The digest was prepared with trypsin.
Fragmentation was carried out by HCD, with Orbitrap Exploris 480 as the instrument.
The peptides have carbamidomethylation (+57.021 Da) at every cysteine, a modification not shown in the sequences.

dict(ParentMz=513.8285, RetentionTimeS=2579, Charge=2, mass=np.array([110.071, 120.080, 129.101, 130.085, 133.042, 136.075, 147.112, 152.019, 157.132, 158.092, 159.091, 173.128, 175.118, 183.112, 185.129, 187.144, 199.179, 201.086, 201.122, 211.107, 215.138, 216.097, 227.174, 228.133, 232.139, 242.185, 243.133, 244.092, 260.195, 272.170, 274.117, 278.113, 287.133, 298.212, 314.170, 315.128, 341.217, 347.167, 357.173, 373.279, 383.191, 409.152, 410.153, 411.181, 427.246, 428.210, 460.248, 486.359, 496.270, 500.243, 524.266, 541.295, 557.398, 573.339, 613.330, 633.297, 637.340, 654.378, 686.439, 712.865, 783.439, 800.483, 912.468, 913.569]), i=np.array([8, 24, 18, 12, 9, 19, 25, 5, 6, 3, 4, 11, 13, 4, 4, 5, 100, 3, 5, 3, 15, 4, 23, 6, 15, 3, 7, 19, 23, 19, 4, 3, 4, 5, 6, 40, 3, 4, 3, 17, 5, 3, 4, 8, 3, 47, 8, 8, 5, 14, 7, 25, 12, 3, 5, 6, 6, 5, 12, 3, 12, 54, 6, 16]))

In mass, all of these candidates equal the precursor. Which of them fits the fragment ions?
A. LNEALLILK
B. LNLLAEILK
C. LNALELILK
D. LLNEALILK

Candidate D: LLNEALILK. Ion types: b and y; matched: 10 for A, 8 for B, 8 for C and 12 for D.

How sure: 99%
Fragment ions: 129.101 [y1-18], 130.085 [y1-17], 147.112 [y1], 157.132 [int(AL-28)], 185.129 [int(AL)], 199.179 [a2], 201.086 [int(EA)], 216.097 [int(NE-28)], 227.174 [b2], 228.133 [int(LN)], 242.185 [y2-18], 244.092 [int(NE)], 260.195 [y2], 298.212 [int(ALI)], 314.170 [int(EAL)], 315.128 [int(NEA)], 341.217 [b3], 357.173 [int(LNE)], 373.279 [y3], 428.210 [int(LNEA)], 486.359 [y4], 524.266 [b5-17], 541.295 [b5], 557.398 [y5], 654.378 [b6], 686.439 [y6], 800.483 [y7], 913.569 [y8]